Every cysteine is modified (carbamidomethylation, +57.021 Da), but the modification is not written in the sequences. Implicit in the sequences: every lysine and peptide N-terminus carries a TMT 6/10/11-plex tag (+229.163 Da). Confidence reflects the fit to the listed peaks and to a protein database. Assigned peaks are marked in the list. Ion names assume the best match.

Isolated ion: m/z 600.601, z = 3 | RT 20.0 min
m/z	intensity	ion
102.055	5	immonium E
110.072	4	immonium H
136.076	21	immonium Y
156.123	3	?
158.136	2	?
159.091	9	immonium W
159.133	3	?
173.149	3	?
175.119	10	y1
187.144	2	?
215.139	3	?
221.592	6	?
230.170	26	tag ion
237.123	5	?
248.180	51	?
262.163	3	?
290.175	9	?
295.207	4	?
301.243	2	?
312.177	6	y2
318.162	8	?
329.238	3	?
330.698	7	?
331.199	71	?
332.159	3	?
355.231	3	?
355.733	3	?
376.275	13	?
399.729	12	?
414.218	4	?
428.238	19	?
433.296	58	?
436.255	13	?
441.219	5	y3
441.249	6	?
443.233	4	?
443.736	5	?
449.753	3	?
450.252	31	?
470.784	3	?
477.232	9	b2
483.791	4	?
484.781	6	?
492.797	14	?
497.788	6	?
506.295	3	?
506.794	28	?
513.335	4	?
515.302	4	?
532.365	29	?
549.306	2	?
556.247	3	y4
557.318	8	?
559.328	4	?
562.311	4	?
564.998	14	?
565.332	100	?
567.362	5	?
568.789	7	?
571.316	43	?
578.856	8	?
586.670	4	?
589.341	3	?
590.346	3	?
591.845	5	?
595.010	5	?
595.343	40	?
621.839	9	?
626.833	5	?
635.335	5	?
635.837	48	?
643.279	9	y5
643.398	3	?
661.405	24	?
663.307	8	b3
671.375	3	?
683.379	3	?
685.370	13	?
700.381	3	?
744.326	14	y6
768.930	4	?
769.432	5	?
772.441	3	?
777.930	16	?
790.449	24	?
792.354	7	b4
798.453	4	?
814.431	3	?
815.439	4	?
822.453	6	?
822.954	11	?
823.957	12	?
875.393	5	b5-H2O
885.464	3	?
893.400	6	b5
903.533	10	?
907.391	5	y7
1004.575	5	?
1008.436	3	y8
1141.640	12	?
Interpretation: SCWETYTSDEHR
Confidence: 90%
Not ruled out: nothing close
Calculated monoisotopic mass: 1798.7784 Da
Share of listed intensity explained: 14%
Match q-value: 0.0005
Observed mass: 1798.781 Da

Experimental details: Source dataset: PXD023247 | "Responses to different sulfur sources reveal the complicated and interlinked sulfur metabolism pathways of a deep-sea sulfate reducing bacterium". Source species: Oceanidesulfovibrio marinus. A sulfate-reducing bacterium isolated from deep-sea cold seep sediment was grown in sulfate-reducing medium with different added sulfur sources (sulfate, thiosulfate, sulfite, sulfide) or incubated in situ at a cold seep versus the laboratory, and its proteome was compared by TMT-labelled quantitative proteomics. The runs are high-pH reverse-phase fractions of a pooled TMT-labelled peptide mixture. Conditions of this sample: run type: fraction series; strain: CS1; material: cells. enzyme=trypsin. The measurements used Q Exactive Plus as the mass spectrometer and HCD for fragmentation.